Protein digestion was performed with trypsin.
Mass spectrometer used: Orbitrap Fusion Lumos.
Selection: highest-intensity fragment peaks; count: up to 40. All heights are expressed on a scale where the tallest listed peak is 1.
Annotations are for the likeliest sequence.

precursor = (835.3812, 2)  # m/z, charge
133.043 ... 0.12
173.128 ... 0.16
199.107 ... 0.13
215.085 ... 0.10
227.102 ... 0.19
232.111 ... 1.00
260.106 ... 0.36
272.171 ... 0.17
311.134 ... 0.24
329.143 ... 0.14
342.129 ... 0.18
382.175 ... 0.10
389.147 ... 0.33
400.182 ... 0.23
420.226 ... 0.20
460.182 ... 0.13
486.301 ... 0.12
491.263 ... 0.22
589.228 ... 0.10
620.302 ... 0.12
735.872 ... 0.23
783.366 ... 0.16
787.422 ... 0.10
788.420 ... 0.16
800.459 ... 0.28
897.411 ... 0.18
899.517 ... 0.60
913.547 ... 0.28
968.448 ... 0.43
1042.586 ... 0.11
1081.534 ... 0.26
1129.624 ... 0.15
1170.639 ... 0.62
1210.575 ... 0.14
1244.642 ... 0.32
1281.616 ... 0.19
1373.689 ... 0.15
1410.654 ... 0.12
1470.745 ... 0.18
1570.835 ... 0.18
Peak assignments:
133.04 a1
232.11 a2
260.11 b2
389.15 b3
420.23 y3
460.18 b4
491.26 y4
589.23 b5
620.30 y5
783.37 y6
897.41 y7
968.45 y8
1081.53 y9
1210.58 y10
1281.62 y11
1410.65 y12
Candidates:
1. C[Carbamidomethyl]VEAEIANYEAC[Carbamidomethyl]LK, probability 0.99
Chemical formula: C70H112N18O25S2 | Theoretical neutral mass: 1668.7487 Da | Share of listed intensity explained: 44% | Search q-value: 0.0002 | Residues the ladder does not order: C1-V2, C12-K14
Further peaks fit a co-eluting peptide: SIPEDSELNTVTLPR, charge 2, m/z 835.93; its peaks: y2 272.17, y4 486.30, y7 800.46, y8 913.55, y9 1042.59, y10 1129.62, y11 1244.64, y12 1373.69, y13 1470.75